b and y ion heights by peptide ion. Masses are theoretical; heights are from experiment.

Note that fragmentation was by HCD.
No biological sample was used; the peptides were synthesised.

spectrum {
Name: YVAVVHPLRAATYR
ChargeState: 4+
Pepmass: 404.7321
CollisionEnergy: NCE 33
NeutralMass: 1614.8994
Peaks
175.119 15% "y_1"
263.139 4% "b_2"
316.519 2% "y_8^3"
334.176 3% "b_3"
338.182 1% "y_2"
362.205 16% "y_9^3"
369.206 2% "y_6^2"
395.228 3% "y_10^3"
425.748 3% "y_7^2"
428.251 2% "y_11^3"
433.245 1% "b_4"
439.230 1% "y_3"
451.930 4% "y_12^3"
474.275 100% "y_8^2"
542.804 51% "y_9^2"
581.304 5% "y_5"
592.338 60% "y_10^2"
641.873 22% "y_11^2"
669.372 1% "b_6"
677.391 20% "y_12^2"
737.405 1% "y_6"
947.542 2% "y_8"
}

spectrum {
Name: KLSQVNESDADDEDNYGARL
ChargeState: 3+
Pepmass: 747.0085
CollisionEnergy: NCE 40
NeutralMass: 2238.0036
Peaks
132.102 15% "y_1"
242.186 14% "b_2"
288.203 21% "y_2"
329.218 11% "b_3"
359.240 22% "y_3"
416.262 100% "y_4"
457.277 23% "b_4"
556.345 27% "b_5"
579.325 51% "y_5"
670.388 19% "b_6"
693.368 68% "y_6"
808.395 66% "y_7"
937.437 38% "y_8"
1001.490 20% "b_9"
1052.464 22% "y_9"
1167.491 17% "y_10"
}

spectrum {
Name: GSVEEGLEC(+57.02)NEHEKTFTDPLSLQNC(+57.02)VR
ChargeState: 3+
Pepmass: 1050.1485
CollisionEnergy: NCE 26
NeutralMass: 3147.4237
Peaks
175.119 9% "y_1"
244.129 4% "b_3"
373.172 6% "b_4"
434.218 3% "y_3"
502.214 7% "b_5"
543.790 22% "y_9^2"
548.261 5% "y_4"
559.236 4% "b_6"
672.320 3% "b_7"
676.320 10% "y_5"
789.404 13% "y_6"
839.933 5% "y_14^2"
850.365 5% "b_15^2"
876.436 20% "y_7"
904.454 4% "y_15^2"
923.899 12% "b_16^2"
972.983 3% "y_16^2"
974.423 7% "b_17^2"
989.520 5% "y_8"
1031.937 55% "b_18^2"
1037.505 3% "y_17^2"
1086.572 100% "y_9"
1094.526 3% "y_18^2"
1137.005 6% "b_20^2"
1174.542 5% "y_19^2"
1180.521 3% "b_21^2"
1201.599 16% "y_10"
1239.063 12% "y_20^2"
1295.605 5% "y_21^2"
1302.647 16% "y_11"
1324.116 18% "y_22^2"
1388.637 7% "y_23^2"
1449.715 9% "y_12"
1453.158 9% "y_24^2"
}

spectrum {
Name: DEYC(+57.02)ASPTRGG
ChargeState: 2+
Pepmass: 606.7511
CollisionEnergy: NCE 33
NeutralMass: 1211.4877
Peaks
133.061 9% "y_2"
244.135 6% "y_5^2"
245.077 54% "b_2"
289.162 5% "y_3"
390.210 5% "y_4"
403.185 9% "y_8^2"
408.140 15% "b_3"
484.716 7% "y_9^2"
487.262 60% "y_5"
574.294 79% "y_6"
645.331 100% "y_7"
805.362 61% "y_8"
968.425 21% "y_9"
}

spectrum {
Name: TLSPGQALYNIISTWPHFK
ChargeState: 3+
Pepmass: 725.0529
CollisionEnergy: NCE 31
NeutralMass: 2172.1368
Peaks
147.113 4% "y_1"
215.139 80% "b_2"
264.650 1% "y_4^2"
294.181 15% "y_2"
302.171 24% "b_3"
357.690 1% "y_5^2"
408.214 1% "y_6^2"
431.240 18% "y_3"
451.730 4% "y_7^2"
456.245 1% "b_5"
508.272 3% "y_8^2"
528.293 100% "y_4"
564.814 1% "y_9^2"
584.304 1% "b_6"
621.835 1% "y_10^2"
655.341 3% "b_7"
703.367 1% "y_11^2"
714.372 15% "y_5"
759.909 1% "y_12^2"
768.425 3% "b_8"
795.427 1% "y_13^2"
815.420 15% "y_6"
859.457 2% "y_14^2"
887.967 1% "y_15^2"
902.452 63% "y_7"
931.488 1% "b_9"
936.494 9% "y_16^2"
980.010 4% "y_17^2"
1015.536 37% "y_8"
1045.531 4% "b_10"
1128.620 8% "y_9"
1158.615 2% "b_11"
1242.663 11% "y_10"
1405.726 13% "y_11"
1518.810 5% "y_12"
1589.848 4% "y_13"
1774.927 1% "y_15"
}

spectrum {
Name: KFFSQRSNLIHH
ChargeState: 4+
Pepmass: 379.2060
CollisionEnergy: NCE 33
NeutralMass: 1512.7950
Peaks
136.078 2% "y_3^3"
147.071 2% "y_2^2"
156.077 100% "y_1"
203.614 2% "y_3^2"
260.156 2% "y_4^2"
276.171 5% "b_2"
293.136 18% "y_2"
370.201 1% "b_9^3"
397.719 2% "b_6^2"
406.220 10% "y_3"
423.239 3% "b_3"
438.744 1% "y_7^2"
441.235 3% "b_7^2"
498.257 15% "b_8^2"
502.773 1% "y_8^2"
510.271 1% "b_4"
546.289 8% "y_9^2"
554.799 1% "b_9^2"
619.823 2% "y_10^2"
633.347 1% "y_5"
638.330 1% "b_5"
693.357 1% "y_11^2"
995.506 1% "b_8"
}

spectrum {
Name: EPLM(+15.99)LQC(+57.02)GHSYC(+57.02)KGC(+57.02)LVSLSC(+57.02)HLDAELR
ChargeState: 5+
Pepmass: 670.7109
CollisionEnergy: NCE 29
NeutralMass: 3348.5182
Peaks
175.119 30% "y_1"
227.103 15% "b_2"
288.203 86% "y_2"
405.205 8% "y_10^3"
427.230 40% "y_7^2"
488.283 26% "y_4"
507.245 16% "y_8^2"
550.761 20% "y_9^2"
558.276 13% "y_14^3"
600.306 12% "b_5"
603.310 100% "y_5"
607.303 16% "y_10^2"
650.819 88% "y_11^2"
673.325 11% "y_17^3"
700.354 61% "y_12^2"
716.394 72% "y_6"
727.680 10% "y_18^3"
728.365 15% "b_6"
756.690 27% "y_19^3"
756.896 21% "y_13^2"
802.377 17% "y_20^3"
836.911 12% "y_14^2"
853.453 19% "y_7"
865.422 27% "y_15^2"
874.728 18% "y_22^3"
917.414 12% "y_23^3"
1013.483 10% "y_8"
1100.515 11% "y_9"
1300.631 10% "y_11"
}

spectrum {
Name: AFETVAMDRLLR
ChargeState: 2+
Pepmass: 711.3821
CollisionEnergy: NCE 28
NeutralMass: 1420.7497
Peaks
175.119 95% "y_1"
219.113 30% "b_2"
348.155 14% "b_3"
401.287 15% "y_3"
437.750 5% "y_7^2"
449.203 17% "b_4"
487.284 6% "y_8^2"
537.808 59% "y_9^2"
548.271 17% "b_5"
557.388 100% "y_4"
602.329 14% "y_10^2"
619.309 7% "b_6"
675.864 12% "y_11^2"
750.349 7% "b_7"
865.376 26% "b_8"
1021.477 6% "b_9"
1134.561 9% "b_10"
1247.645 52% "b_11"
}

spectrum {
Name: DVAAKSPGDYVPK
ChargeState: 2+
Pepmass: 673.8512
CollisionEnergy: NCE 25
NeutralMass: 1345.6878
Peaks
147.113 4% "y_1"
215.103 11% "b_2"
244.166 100% "y_2"
286.140 23% "b_3"
343.234 2% "y_3"
357.177 19% "b_4"
485.272 6% "b_5"
495.766 5% "y_9^2"
502.738 4% "b_10^2"
506.297 12% "y_4"
531.285 8% "y_10^2"
552.272 2% "b_11^2"
566.803 30% "y_11^2"
572.304 16% "b_6"
616.338 16% "y_12^2"
775.398 24% "y_7"
841.405 15% "b_9"
862.430 46% "y_8"
990.525 16% "y_9"
1004.468 9% "b_10"
1061.563 8% "y_10"
1103.537 49% "b_11"
1132.600 7% "y_11"
}

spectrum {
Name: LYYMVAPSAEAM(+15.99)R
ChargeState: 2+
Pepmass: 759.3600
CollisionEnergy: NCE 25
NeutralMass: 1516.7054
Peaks
277.155 19% "b_2"
389.182 4% "y_7^2"
393.191 3% "y_3"
440.218 30% "b_3"
571.258 13% "b_4"
621.286 4% "y_11^2"
670.327 9% "b_5"
680.303 6% "y_6"
741.364 11% "b_6"
777.356 100% "y_7"
848.393 72% "y_8"
947.461 33% "y_9"
1078.502 11% "y_10"
1241.565 12% "y_11"
}

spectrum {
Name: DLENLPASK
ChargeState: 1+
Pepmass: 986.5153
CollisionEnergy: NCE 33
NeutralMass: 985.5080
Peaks
147.113 1% "y_1"
229.118 12% "b_2"
234.145 14% "y_2"
305.182 5% "y_3"
358.161 15% "b_3"
402.235 100% "y_4"
472.204 22% "b_4"
515.319 8% "y_5"
585.288 15% "b_5"
629.362 5% "y_6"
682.341 1% "b_6"
753.378 1% "b_7"
758.404 2% "y_7"
840.410 1% "b_8"
871.488 2% "y_8"
}

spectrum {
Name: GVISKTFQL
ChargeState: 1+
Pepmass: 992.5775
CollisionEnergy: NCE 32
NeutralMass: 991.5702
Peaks
157.097 16% "b_2"
260.160 17% "y_2"
270.181 51% "b_3"
357.213 49% "b_4"
586.356 100% "b_6"
636.372 34% "y_5"
723.404 28% "y_6"
733.424 25% "b_7"
}